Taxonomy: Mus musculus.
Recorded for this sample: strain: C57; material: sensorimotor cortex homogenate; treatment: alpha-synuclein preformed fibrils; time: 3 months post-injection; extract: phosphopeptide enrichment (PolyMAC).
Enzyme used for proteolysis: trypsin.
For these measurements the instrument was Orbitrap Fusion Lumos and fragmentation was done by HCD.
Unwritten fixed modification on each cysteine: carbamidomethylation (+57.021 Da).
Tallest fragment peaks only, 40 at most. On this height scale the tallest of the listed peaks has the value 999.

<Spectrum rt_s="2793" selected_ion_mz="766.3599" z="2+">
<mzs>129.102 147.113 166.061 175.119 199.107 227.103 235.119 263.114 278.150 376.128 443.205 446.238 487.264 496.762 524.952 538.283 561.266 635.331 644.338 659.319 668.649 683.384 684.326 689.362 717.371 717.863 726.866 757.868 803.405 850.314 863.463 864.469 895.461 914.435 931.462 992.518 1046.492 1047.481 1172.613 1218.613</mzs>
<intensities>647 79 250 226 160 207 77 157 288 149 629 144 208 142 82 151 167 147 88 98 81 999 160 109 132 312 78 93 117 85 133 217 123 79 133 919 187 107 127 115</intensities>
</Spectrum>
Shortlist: {"PEMKDQGGAGEGLSR": "strong, 90%"}
Modifications: none
Chemical formula: C61H102N20O24S
Mass error: -2.9 ppm
Bond coverage: 6 of 14
Protein match: Microtubule-associated protein 2 (Map2, P20357)
Location: 29-43
Taxon: Mus musculus
Specificity: one end was not made by the enzyme
Order taken from the database: P1-E2, M3-K4, A9-S14
Fragment annotation:
175.119: y1
227.103: b2
1046.492: y11
199.107: a2
931.462: y10
803.405: y9
689.362: y7
914.435: y10-NH3